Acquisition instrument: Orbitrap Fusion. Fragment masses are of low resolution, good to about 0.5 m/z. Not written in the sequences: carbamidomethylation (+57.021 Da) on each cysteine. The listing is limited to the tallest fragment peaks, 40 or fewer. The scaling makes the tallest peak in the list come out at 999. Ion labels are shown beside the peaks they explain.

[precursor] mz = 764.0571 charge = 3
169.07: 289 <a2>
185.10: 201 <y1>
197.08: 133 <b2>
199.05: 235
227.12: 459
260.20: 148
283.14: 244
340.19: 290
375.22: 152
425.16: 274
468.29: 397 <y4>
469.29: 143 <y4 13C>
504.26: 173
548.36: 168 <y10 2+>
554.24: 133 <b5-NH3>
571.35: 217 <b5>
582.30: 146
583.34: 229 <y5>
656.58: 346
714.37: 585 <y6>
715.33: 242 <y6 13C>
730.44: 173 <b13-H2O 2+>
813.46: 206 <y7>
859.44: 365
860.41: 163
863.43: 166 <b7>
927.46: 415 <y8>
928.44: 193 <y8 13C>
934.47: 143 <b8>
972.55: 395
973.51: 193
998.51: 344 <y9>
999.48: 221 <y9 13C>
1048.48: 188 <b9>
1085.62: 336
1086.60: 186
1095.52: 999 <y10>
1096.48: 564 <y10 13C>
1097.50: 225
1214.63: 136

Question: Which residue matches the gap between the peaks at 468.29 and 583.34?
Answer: Gap of 115.05 observed, consistent with residue mass 115.03 for aspartate (D).

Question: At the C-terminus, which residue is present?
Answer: Residue: arginine (R).

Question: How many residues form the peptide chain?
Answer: 20 residues in total.

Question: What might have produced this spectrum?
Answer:
- PVLNFYEANFPANVMDVIAR(+10.01) [almost certain]

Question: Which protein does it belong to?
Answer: Probable ATP-dependent RNA helicase DDX5 (DDX5, P17844), residues 92 to 111.

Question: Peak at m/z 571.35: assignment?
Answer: That's b5 at m/z 571.35, in other words the first 5 residues (PVLNF), charge 1+.